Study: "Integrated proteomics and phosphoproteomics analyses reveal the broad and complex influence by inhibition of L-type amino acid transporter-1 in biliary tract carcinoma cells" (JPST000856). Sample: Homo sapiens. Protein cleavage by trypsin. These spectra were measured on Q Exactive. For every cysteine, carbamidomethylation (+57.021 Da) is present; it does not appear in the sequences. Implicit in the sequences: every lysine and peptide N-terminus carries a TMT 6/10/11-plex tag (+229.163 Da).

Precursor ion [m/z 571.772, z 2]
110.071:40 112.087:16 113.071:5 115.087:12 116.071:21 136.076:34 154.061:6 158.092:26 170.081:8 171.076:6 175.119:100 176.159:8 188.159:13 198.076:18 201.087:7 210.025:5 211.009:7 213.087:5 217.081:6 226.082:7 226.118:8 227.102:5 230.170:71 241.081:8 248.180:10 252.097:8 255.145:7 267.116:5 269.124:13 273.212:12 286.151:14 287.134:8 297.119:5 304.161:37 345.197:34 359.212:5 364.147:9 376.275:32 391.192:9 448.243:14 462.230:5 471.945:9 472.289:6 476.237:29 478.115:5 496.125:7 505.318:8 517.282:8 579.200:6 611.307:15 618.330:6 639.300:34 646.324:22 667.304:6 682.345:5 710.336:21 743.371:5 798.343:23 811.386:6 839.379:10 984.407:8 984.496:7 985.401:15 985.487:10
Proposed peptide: DMYAEER
P(correct): 98%
Modified residues: only the fixed ones
Formula: C45[13C]4H76N11[15N]O17S
Calculated mass: 1141.5277 Da
Bond coverage: 6 of 6
From protein: Dehydrodolichyl diphosphate synthase complex subunit DHDDS (DHDDS, Q86SQ9)
Location: 259-265
Neutral mass: 1141.529 Da
Order not fixed by the main ion series: none
Fragment annotation: {"112.087": "immonium R-NH3", "136.076": "immonium Y", "158.092": "y1-NH3", "175.119": "y1", "201.087": "int AE", "230.170": "whole tag", "286.151": "y2-H2O", "287.134": "y2-NH3", "304.161": "y2", "345.197": "b1", "364.147": "int YAE", "448.243": "a2", "476.237": "b2", "611.307": "a3", "639.300": "b3", "667.304": "y5", "682.345": "a4", "710.336": "b4", "798.343": "y6", "811.386": "a5", "839.379": "b5"}